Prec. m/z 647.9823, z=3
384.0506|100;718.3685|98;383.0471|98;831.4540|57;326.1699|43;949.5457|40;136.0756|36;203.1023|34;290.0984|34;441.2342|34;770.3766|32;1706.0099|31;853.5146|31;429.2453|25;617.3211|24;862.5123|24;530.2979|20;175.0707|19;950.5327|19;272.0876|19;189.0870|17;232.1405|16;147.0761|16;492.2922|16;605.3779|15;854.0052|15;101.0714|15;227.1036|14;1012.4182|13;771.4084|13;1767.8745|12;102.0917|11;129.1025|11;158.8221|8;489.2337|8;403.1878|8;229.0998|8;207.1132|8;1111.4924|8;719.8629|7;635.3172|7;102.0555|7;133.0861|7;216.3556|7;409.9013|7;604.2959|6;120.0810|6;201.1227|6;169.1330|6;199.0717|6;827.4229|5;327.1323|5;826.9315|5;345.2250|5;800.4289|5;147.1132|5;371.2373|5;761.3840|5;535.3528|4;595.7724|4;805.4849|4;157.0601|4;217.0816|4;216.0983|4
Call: SSDITSDLGNVLTSTPNAK and a sodium ion in place of a proton (+21.982 Da), position not fixed by the fragments
Estimated confidence: strong
Neutral mass: 1940.925 Da
Identified fragments:
y7 718.3685
y8 831.4540
b3 290.0984
y15^2 770.3766
y4 429.2453
y6 617.3211
y5 530.2979
b2 175.0707
b3-H2O 272.0876
a2 147.0761
b10 1012.4182
y17 1767.8745
y1-H2O 129.1025
b4 403.1878
b11 1111.4924
y14^2 719.8629
y2-NH3 201.1227
y16^2 826.9315
y1 147.1132
y15-H2O^2 761.3840
b2-H2O 157.0601

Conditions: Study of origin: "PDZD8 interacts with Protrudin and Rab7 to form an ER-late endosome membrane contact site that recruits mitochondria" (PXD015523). The sample material stems from Homo sapiens. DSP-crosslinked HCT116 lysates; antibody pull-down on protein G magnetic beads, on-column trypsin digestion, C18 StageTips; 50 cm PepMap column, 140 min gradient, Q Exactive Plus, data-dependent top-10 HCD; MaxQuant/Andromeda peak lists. Recorded for this sample: strain: HCT116; material: cells; treatment: DSP crosslinking; extract: immunoprecipitation, on-bead tryptic digest. The protein sample was treated with trypsin for digestion. The spectra were recorded on Q Exactive Plus. The software merged each recognised isotope cluster into one peak at charge 1.